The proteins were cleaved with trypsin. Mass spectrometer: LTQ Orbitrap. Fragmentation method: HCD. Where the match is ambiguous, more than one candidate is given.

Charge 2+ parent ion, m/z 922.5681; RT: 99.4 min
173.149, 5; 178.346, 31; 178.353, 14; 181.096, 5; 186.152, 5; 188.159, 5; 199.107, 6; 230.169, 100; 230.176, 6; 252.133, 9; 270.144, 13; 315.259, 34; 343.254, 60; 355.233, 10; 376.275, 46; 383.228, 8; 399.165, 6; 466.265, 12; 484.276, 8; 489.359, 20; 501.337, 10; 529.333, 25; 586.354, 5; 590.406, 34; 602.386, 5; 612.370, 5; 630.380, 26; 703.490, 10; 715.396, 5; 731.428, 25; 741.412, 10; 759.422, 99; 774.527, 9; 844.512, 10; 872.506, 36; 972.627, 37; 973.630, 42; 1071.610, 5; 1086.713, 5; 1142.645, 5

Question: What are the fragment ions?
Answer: 230.169 tag ion; 759.422 b(4); 343.254 b(1); 376.275 y(1); 973.630 y(7) iso1; 972.627 y(7); 872.506 b(5); 590.406 y(3); 315.259 a(1); 630.380 b(3); 529.333 b(2); 731.428 a(4); 489.359 y(2); 270.144 internal PTA; 741.412 b(4)-H2O; 844.512 a(5); 501.337 a(2); 703.490 y(4); 774.527 y(5); 252.133 internal PTA-H2O; 383.228 internal IPTA; 484.276 internal PTAIT; 199.107 internal PT; 181.096 internal PT-H2O; 602.386 a(3); 612.370 b(3)-H2O

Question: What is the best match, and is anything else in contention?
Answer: (tmt)-LWTEIPTAITIK(tmt), confident

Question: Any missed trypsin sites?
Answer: No missed sites.

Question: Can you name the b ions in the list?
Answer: b1, b2, b3, b4 and b5.

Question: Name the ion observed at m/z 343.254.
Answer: Ion b(1) is the peak at m/z 343.254: the first residue (L), charge 1+.

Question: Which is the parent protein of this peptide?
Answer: Inositol 1,4,5-trisphosphate-gated calcium channel ITPR3 (ITPR3, Q14573, Homo sapiens), residues 802 to 813; it is shared, with other genes numbering 1.